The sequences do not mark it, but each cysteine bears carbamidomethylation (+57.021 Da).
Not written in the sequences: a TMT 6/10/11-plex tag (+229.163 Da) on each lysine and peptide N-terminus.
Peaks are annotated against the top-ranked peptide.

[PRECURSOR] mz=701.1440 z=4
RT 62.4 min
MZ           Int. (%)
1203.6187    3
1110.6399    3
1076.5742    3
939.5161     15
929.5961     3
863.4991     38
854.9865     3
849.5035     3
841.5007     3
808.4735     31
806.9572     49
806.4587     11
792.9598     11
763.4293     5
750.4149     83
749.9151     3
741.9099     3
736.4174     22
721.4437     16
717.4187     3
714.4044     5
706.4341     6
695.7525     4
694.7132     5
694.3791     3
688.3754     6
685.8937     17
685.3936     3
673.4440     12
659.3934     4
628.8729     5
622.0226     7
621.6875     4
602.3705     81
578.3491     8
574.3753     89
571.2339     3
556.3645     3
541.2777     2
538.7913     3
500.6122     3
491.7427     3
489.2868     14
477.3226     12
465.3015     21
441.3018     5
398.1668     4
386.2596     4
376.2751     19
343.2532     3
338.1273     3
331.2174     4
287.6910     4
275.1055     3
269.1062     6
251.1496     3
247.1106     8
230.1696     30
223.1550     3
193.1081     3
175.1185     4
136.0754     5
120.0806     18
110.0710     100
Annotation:
y1	376.28
y2	477.32
y3	574.38
y3^2+	287.69
y4	721.44
y5	808.47
y6	939.52
y7	1076.57
y7^2+	538.79
b2	386.26
b4	929.60
b4^2+	465.30
b6^2+	578.35
b7^2+	628.87
b8^2+	685.89
b9^2+	750.41
b10^2+	806.96
b11^2+	863.50
b12^3+	621.69
b14^3+	694.38
y3-H2O	556.36
b11-NH3^2+	854.99
internal LH-CO	223.16
internal LH	251.15
internal HM	269.11
internal PETNE	571.23
imm. H	110.07
imm. F	120.08
whole tag	230.17
b12^3+ isotope	622.02
b14^3+ isotope	694.71
Proposed sequence: GVWKPETNEILHMSFPTK
P(correct): 0.99
Next best: none found
Error: -3.0 ppm; Explained intensity: 71%; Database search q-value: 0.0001; Protein match: Trimeric intracellular cation channel type A (Tmem38a, Q3TMP8); Location: 171-188; Taxon: Mus musculus

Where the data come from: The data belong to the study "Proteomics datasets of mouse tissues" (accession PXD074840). Sample organism: Mus musculus. Sample conditions: strain: C57BL/6N; sex: male and female mixed in TMT set. Protease for the digest: trypsin. Precursors were fragmented using HCD; instrument: Orbitrap Exploris 240.